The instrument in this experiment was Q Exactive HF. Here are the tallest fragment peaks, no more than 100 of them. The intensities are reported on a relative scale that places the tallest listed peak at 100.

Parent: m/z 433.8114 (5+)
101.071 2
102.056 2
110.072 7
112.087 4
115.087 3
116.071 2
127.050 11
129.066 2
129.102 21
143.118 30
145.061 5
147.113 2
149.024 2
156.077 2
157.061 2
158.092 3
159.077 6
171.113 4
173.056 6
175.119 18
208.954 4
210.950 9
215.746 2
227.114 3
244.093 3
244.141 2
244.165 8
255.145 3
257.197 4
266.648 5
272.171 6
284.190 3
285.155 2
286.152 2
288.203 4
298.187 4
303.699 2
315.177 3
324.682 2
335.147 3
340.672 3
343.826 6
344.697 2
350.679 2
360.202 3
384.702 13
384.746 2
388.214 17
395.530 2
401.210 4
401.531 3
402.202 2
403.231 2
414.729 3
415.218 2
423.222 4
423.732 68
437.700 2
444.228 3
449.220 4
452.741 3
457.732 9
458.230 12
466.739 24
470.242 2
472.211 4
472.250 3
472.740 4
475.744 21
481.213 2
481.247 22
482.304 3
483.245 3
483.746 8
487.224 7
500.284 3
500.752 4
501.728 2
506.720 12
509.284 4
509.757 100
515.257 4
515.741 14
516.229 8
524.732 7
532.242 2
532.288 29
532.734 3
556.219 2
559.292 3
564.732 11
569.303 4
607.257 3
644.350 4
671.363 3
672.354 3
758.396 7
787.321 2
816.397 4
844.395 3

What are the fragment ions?
y1 +R 175.119, y4 +PPY 532.288, y4^2+ 266.648, y5^2+ +R 344.697, y6^2+ +S 388.214, y7^2+ +A 423.732, y8^2+ +D 481.247, y9^2+ +G 509.757, y10^2+ +V 559.292, b2 +KK 257.197, b2^2+ 129.102, b8^2+ 437.700, b9^2+ +S 481.213, b10^2+ +S 524.732, y1-NH3 158.092, y4-NH3 515.257, y5-NH3 671.363, y6-NH3 758.396, y7-H2O^2+ 414.729, y7-NH3^2+ 415.218, y9-H2O^2+ 500.752, b6-H3PO4^2+ 324.682, b7-H3PO4^2+ 360.202, b9-H2O^2+ 472.211, b10-H3PO4^2+ 475.744, internal-GS-H2O 127.050, internal-GA 129.066, internal-GS 145.061, internal-AS 159.077, internal-GD 173.056, internal-GDA 244.093, internal-SR 244.141, internal-ASR 315.177, imm(Q) 101.071, imm(H) 110.072, imm(R-NH3) 112.087

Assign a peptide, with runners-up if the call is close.
1) KKS(+79.97)QHGAGSSVGDASRPPYR 0.95

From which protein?
Breakpoint cluster region protein (BCR, P11274), residues 213 to 232.

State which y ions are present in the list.
y1, y4, y5, y6, y7, y8, y9 and y10.